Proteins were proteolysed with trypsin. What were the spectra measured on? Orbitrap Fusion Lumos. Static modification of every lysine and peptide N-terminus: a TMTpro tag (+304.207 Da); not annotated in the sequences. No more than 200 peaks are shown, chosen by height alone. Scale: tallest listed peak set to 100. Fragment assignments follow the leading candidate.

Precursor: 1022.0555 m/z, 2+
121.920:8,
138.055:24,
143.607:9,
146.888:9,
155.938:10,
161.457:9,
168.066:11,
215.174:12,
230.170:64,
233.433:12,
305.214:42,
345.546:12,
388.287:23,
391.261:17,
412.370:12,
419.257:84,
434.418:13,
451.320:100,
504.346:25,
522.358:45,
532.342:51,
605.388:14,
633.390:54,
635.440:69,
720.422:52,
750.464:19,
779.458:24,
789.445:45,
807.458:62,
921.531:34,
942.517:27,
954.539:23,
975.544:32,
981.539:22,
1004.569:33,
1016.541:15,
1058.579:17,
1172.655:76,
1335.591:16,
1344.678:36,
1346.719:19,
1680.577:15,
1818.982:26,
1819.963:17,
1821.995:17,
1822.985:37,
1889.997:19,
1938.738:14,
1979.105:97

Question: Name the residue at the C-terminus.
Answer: Lysine, symbol K.

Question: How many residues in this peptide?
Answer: Residues: 14.

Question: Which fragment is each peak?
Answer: y1+ +K = 451.320, y2+ +A = 522.358, y3+ +L = 635.440, y4+ +D = 750.464, y6+ +NG = 921.531, b1+ +N = 419.257, b2+ +L = 532.342, b3+ +T = 633.390, b4+ +S = 720.422, b5+ +S = 807.458, b7+ +PA = 975.544, y7-CH4SO+ = 1004.569, y9-CH4SO+ = 1172.655, y11-CH4SO+ = 1346.719, b5-H2O+ = 789.445, b8-CH4SO+ = 1058.579, b11-CH4SO+ = 1344.678, a1+ = 391.261, a2+ = 504.346, a3+ = 605.388, a5+ = 779.458, intact tag = 305.214

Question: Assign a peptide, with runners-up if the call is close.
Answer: NLTSSPAM(+15.99)NGDLAK - 99%

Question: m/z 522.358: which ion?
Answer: Peak at m/z 522.358, assigned y2+: the last 2 residues (AK), charge 1+.

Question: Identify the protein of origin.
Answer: 182 kDa tankyrase-1-binding protein (Tnks1bp1, P58871), residues 243 to 256.

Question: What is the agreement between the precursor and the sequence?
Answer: The mass error is +0.1 ppm, as the calculated m/z is 1022.0554.